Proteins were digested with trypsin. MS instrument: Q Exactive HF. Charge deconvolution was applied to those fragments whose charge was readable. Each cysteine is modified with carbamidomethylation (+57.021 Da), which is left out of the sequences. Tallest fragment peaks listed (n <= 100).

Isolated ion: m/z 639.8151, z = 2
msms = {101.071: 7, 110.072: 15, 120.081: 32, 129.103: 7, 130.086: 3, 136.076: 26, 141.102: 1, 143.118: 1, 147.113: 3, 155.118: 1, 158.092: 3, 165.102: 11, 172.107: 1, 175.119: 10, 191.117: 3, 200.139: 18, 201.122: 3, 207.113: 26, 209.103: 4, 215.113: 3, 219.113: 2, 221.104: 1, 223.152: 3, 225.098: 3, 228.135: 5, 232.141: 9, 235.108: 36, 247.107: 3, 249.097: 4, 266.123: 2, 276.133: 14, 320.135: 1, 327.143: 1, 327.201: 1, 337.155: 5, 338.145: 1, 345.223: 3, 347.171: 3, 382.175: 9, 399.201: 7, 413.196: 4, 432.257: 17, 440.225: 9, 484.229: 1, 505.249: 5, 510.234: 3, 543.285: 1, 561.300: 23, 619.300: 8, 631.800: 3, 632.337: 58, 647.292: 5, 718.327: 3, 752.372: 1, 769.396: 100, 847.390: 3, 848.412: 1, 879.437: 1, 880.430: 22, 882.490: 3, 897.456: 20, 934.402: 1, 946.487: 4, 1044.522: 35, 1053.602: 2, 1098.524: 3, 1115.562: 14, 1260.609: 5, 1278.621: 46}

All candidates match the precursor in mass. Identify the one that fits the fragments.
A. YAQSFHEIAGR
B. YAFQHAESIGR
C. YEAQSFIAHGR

Option B.

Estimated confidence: confident
Labelled peaks: 769.396: y7, 632.337: y6, 1278.621: parent, 235.108: b2, 1044.522: y9, 120.081: imm. F, 136.076: imm. Y, 207.113: a2, 561.300: y5, 880.430: y8-NH3, 897.456: y8, 432.257: y4, 110.072: imm. H, 276.133: FQ internal, 1115.562: y10, 175.119: y1, 232.141: y2, 440.225: y8-H2O++, 382.175: b3, 619.300: a5, 101.071: imm. Q, 647.292: b5, 413.196: FQH internal, 209.103: HA internal, 718.327: b6, 201.122: SI internal, 158.092: y1-NH3, 347.171: AFQ internal, 191.117: AF-CO internal, 510.234: b4, 215.113: y2-NH3, 345.223: y3, 1098.524: y10-NH3, 219.113: AF internal, 266.123: QH internal, 484.229: AFQH internal, 320.135: HAE-H2O internal, 543.285: y5-H2O, 752.372: y7-NH3, 338.145: HAE internal, 879.437: y8-H2O, 934.402: b8